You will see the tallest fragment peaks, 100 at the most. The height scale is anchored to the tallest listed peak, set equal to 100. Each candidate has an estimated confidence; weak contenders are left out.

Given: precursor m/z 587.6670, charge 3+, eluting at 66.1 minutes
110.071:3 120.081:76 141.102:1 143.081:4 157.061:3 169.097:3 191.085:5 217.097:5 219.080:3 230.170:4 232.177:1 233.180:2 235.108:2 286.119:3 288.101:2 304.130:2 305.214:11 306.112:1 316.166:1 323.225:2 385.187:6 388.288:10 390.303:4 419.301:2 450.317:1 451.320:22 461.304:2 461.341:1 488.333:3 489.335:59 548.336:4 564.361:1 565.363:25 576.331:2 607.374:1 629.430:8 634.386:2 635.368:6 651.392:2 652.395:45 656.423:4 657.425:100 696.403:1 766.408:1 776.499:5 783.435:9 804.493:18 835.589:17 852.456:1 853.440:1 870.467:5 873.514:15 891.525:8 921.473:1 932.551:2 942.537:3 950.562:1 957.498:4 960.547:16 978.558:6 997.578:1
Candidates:
#1 [+304.2071]-IAPAFSSMSNK[+304.2071] 99%
Molecular formula: C66[13C]14H131N15[15N]4O22S | Monoisotopic mass: 1759.9788 Da | Bonds covered: 8 of 10 | Protein match: Thioredoxin-like protein 1 (Txnl1, Q920J4) | Location: 40-50 | Protein's organism: Rattus norvegicus | Neutral mass: 1759.979 Da
Fragment assignments:
657.425 → b4
120.081 → immonium F
489.335 → b2
652.395 → y3
565.363 → y2
451.320 → y1
804.493 → b5
960.547 → b7-H2O
873.514 → b6-H2O
305.214 → whole tag
783.435 → y4
629.430 → a4
891.525 → b6
635.368 → y3-NH3
978.558 → b7
217.097 → FS-H2O internal
870.467 → y5
776.499 → a5
191.085 → SM-CO internal
548.336 → y2-NH3
390.303 → a1
957.498 → y6
219.080 → SM internal
169.097 → AP internal
634.386 → y3-H2O
288.101 → SSM-H2O internal
235.108 → FS internal
766.408 → y4-NH3
950.562 → a7
141.102 → AP-CO internal
306.112 → SSM internal
853.440 → y5-NH3
316.166 → PAF internal
461.341 → a2
852.456 → y5-H2O

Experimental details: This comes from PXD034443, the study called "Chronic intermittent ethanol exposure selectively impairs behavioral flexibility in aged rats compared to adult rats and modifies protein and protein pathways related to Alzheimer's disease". Sample origin: Rattus norvegicus. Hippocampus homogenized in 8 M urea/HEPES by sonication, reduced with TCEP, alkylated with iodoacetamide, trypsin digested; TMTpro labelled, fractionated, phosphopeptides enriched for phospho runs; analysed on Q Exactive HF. Sample conditions: material: hippocampus; time: young adult (8 weeks old at start); tmt mix: ethanol gavage and water gavage rats; fraction: 19. Protease for the digest: trypsin. Measurements were performed with Q Exactive HF as the instrument.